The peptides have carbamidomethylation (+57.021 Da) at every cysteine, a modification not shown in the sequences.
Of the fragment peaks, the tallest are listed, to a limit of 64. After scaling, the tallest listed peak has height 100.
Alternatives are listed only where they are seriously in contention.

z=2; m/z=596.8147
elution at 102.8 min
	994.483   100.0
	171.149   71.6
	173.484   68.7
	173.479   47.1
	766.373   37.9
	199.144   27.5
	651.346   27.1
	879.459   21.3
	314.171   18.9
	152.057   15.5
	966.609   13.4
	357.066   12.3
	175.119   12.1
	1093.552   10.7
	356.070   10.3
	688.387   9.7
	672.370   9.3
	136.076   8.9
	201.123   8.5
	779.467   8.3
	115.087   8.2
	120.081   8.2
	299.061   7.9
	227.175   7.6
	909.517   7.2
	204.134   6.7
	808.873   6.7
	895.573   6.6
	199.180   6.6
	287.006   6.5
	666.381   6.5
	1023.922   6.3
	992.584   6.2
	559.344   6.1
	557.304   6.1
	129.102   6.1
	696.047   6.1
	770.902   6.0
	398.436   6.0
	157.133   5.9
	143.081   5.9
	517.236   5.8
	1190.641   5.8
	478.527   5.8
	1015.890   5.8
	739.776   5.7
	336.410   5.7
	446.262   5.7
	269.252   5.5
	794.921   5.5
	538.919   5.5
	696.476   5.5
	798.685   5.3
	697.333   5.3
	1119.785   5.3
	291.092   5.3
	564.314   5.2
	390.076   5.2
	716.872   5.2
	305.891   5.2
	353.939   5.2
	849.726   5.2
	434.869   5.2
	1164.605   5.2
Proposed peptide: VVDLDSFLER
Probability correct: 99%
Modifications: none; Chemical formula: C53H85N13O18; Theoretical neutral mass: 1191.6136 Da; Precursor mass error: +1.1 ppm; Explained intensity: 42%; Cleavages seen: 7 of 9; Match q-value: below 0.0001; Source protein: Phospholipase B-like (CHLRE_02g112150v5, A0A2K3E2Z7); Neutral mass: 1191.615 Da; Order not fixed by the main ion series: F7-E9
Peaks accounted for:
ion	m/z
F immonium	120.081
a2	171.149
y1	175.119
b2	199.144
b3	314.171
y4	564.314
y5	651.346
y6	766.373
y7	879.459
y8	994.483
y9	1093.552

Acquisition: Source organism: Chlamydomonas reinhardtii. Sample conditions: material: soluble secretome of mating gametes; extract: SDS-PAGE gel slice, tryptic digest. Peptides were produced with trypsin as the protease. Spectra from Orbitrap Fusion, fragmentation method HCD.